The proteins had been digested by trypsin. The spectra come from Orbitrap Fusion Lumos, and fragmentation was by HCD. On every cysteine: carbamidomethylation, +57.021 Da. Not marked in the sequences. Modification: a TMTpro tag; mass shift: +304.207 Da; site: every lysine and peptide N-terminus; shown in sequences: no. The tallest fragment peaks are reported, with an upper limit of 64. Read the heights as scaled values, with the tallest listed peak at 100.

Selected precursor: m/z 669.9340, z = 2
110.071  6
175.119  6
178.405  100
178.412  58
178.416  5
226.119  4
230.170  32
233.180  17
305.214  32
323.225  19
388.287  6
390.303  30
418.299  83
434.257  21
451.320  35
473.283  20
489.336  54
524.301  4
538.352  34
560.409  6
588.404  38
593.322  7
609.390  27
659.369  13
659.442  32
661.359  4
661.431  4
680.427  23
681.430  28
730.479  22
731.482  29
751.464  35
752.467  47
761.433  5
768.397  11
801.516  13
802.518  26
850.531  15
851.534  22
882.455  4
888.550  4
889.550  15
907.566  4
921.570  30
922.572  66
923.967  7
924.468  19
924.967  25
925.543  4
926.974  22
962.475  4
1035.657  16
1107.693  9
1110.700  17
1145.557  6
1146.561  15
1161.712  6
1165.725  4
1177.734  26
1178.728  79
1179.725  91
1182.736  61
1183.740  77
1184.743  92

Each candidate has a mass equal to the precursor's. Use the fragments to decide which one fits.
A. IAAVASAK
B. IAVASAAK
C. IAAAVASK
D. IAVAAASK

D: IAVAAASK. Matched fragment ions of the b and y series: 10 for A, 10 for B, 10 for C and 14 for D.

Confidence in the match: secure, 99%
Annotation: 451.320: y1, 538.352: y2, 609.390: y3, 680.427: y4, 751.464: y5, 850.531: y6, 921.570: y7, 418.299: b1, 489.336: b2, 588.404: b3, 659.442: b4, 730.479: b5, 801.516: b6, 888.550: b7, 390.303: a1, 560.409: a3, 305.214: whole tag